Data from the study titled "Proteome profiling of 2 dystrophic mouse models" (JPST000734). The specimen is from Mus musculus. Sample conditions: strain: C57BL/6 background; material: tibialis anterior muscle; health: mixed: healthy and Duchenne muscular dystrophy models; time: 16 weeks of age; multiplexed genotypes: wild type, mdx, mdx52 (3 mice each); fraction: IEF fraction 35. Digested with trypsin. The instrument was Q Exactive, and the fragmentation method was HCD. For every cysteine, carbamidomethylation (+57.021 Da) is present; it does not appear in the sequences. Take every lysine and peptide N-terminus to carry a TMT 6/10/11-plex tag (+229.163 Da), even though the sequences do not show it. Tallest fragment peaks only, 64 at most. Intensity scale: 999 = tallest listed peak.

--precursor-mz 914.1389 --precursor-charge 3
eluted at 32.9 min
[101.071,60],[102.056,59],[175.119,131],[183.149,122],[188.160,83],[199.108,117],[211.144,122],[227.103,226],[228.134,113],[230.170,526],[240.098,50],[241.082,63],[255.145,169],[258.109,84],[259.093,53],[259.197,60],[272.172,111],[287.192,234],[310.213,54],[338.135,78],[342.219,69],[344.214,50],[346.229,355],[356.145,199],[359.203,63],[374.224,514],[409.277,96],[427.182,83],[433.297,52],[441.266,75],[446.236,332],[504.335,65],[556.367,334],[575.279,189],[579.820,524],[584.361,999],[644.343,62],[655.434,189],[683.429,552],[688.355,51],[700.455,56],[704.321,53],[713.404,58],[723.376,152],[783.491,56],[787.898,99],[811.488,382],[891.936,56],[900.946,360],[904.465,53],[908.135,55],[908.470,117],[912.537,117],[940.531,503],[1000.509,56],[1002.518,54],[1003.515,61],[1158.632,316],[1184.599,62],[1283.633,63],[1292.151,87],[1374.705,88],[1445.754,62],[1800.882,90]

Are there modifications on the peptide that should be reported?
No, nothing to report.

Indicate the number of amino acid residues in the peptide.
Peptide length = 21 residues.

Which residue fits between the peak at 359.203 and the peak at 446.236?
The interval measures 87.033 and matches serine (S), residue mass 87.032.

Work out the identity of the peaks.
101.07 = imm. Q | 102.06 = imm. E | 175.12 = y1 | 183.15 = PI-CO internal | 199.11 = EP-CO internal | 211.14 = PI internal | 227.10 = EP internal | 228.13 = VQ internal | 230.17 = intact tag | 240.10 = QE-H2O internal | 241.08 = EE-H2O internal | 255.15 = y2-NH3 | 258.11 = QE internal | 259.09 = EE internal | 259.20 = a1 | 272.17 = y2 | 287.19 = b1 | 310.21 = PIV internal | 338.14 = EPE-H2O internal | 346.23 = a2 | 356.15 = EPE internal | 359.20 = y3 | 374.22 = b2 | 427.18 = PEEA internal | 446.24 = y4 | 556.37 = a4 | 575.28 = y5 | 579.82 = y8^2 | 584.36 = b4 | 644.34 = y9^2 | 655.43 = a5 | 683.43 = b5 | 704.32 = y6 | 713.40 = EPKE internal | 723.38 = y11^2 | 783.49 = a6 | 787.90 = y12^2 | 811.49 = b6 | 891.94 = y14-H2O^2 | 900.95 = y14^2 | 908.14 = precursor-H2O^3 | 908.47 = precursor-NH3^3 | 912.54 = a7 | 940.53 = b7 | 1158.63 = y8 | 1374.71 = y10 | 1445.75 = y11 | 1800.88 = y14

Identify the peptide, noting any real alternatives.
GSPIVQEPEEASEPKEESSPR
ID confidence: 0.99

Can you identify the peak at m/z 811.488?
The peak at m/z 811.488 is the ion b6, which here means the first 6 residues (GSPIVQ), charge 1+.

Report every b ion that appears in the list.
b1, b2, b4, b5, b6 and b7.

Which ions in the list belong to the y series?
y1, y2, y3, y4, y5, y6, y8, y9, y10, y11, y12 and y14.